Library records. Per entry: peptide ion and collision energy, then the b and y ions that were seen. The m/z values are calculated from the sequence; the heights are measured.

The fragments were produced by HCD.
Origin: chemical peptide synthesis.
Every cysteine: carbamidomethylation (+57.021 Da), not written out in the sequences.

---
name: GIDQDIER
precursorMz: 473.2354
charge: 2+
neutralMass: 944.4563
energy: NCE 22
peak_mz: [171.113, 175.119, 286.140, 304.162, 330.669, 388.183, 414.198, 417.246, 444.725, 529.225, 532.273, 642.309, 660.331, 771.352, 775.358]
y: [29, 5, 8, 6, 2, 18, 1, 7, 3, 2, 19, 2, 17, 1, 100]
assignment: ["b2", "y1", "b3", "y2", "y5^2", "y6^2", "b4", "y3", "y7^2", "b5", "y4", "b6", "y5", "b7", "y6"]

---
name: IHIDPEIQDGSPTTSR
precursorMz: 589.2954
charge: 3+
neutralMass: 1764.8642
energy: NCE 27
peak_mz: [175.119, 251.150, 262.151, 281.153, 288.661, 324.669, 353.180, 353.182, 363.199, 364.234, 409.724, 410.693, 464.246, 473.753, 474.723, 479.261, 531.265, 531.267, 559.777, 561.299, 576.314, 603.293, 644.312, 648.331, 705.353, 705.357, 818.441, 820.380, 946.499, 948.438, 1061.522, 1061.526, 1118.548, 1205.580]
y: [1, 9, 1, 24, 1, 3, 5, 5, 3, 7, 7, 1, 5, 4, 5, 16, 5, 5, 3, 56, 2, 2, 2, 9, 100, 100, 32, 48, 6, 16, 2, 2, 2, 4]
assignment: ["y1", "b2", "y2", "y5^2", "b5^2", "y6^2", "y7^2", "b6^2", "y3", "b3", "b7^2", "y8^2", "y4", "b8^2", "y9^2", "b4", "y10^2", "b9^2", "b10^2", "y5", "b5", "b11^2", "y12^2", "y6", "y7", "b6", "b7", "y8", "b8", "y9", "y10", "b9", "b10", "b11"]

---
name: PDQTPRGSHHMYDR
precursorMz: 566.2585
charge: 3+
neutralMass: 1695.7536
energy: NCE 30
peak_mz: [175.119, 213.087, 361.158, 453.209, 557.263, 584.250, 628.291, 678.815, 721.309, 742.844, 800.358, 976.460]
y: [42, 7, 56, 16, 29, 52, 30, 12, 11, 73, 100, 34]
assignment: ["y1", "b2", "y5^2", "y3", "b10^2", "y4", "y10^2", "y11^2", "y5", "y12^2", "y13^2", "b9"]

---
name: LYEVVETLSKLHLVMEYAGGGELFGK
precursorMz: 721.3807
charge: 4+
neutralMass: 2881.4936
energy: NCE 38
peak_mz: [147.113, 204.134, 277.155, 325.679, 351.203, 406.197, 464.287, 505.266, 593.329, 604.334, 650.351, 706.893, 707.372, 763.435, 764.394, 812.969, 834.424, 835.431, 878.489, 943.011, 998.494, 1075.569, 1127.537, 1189.625, 1258.577, 1275.719]
y: [15, 44, 63, 3, 64, 57, 36, 23, 8, 10, 24, 18, 41, 14, 100, 6, 5, 33, 5, 10, 12, 3, 5, 3, 4, 6]
assignment: ["y1", "y2", "b2", "y6^2", "y3", "b3", "y4", "b4", "y5", "b5", "y6", "b12^2", "y7", "b13^2", "y8", "b14^2", "b7", "y9", "b15^2", "b16^2", "y10", "y20^2", "y11", "y22^2", "y12", "b11"]

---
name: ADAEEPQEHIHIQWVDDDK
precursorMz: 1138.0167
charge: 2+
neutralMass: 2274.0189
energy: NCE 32
peak_mz: [147.113, 187.071, 258.108, 262.140, 377.167, 387.151, 492.194, 591.262, 741.305, 749.850, 777.341, 870.348, 880.424, 905.400, 944.945, 1007.406, 1009.466, 1018.484, 1044.985, 1120.491, 1155.543, 1257.549, 1268.627, 1370.634, 1405.686, 1498.692, 1534.729, 1759.840]
y: [17, 37, 43, 81, 65, 49, 100, 58, 15, 23, 69, 16, 89, 40, 23, 56, 22, 38, 53, 40, 89, 38, 39, 35, 32, 26, 17, 39]
assignment: ["y1", "b2", "b3", "y2", "y3", "b4", "y4", "y5", "b7", "b13^2", "y6", "b8", "y14^2", "y7", "y15^2", "b9", "y16^2", "y8", "y17^2", "b10", "y9", "b11", "y10", "b12", "y11", "b13", "y12", "y14"]

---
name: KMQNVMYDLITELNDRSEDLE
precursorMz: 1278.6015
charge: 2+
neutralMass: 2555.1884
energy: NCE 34
peak_mz: [260.143, 388.201, 601.313, 732.353, 748.347, 895.416, 977.417, 1010.443, 1090.501, 1123.527, 1148.533, 1149.034, 1320.591, 1433.675]
y: [22, 39, 83, 55, 100, 35, 43, 52, 62, 32, 45, 35, 57, 51]
assignment: ["b2", "b3", "b5", "b6", "y6", "b7", "y8", "b8", "y9", "b9", "b19^2", "y19^2", "y11", "y12"]